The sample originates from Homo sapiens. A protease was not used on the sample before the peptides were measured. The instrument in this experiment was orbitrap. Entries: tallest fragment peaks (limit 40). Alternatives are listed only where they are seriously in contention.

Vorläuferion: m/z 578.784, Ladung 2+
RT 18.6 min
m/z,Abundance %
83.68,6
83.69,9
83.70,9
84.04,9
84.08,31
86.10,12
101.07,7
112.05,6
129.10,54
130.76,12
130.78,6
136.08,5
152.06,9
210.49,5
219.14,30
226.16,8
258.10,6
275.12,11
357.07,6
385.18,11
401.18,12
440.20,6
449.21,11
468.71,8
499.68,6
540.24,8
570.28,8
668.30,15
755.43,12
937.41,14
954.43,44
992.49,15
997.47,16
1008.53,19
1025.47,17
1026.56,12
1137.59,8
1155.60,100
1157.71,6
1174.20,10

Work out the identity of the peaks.
275.12 is b2 +HH; 540.24 is b4 +QH; 668.30 is b5 +Q; 385.18 is b6 2+ +T; 449.21 is b7 2+ +Q; 954.43 is b8 +G; 1025.47 is b9 +A; 440.20 is b7-H2O 2+; 937.41 is b8-NH3; 468.71 is b8-H2O 2+; 997.47 is a9; 84.04 is Imm-Q-NH3; 86.10 is Imm-L/I; 101.07 is Imm-Q

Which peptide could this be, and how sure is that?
{"HHQHQTQGAL": "high"}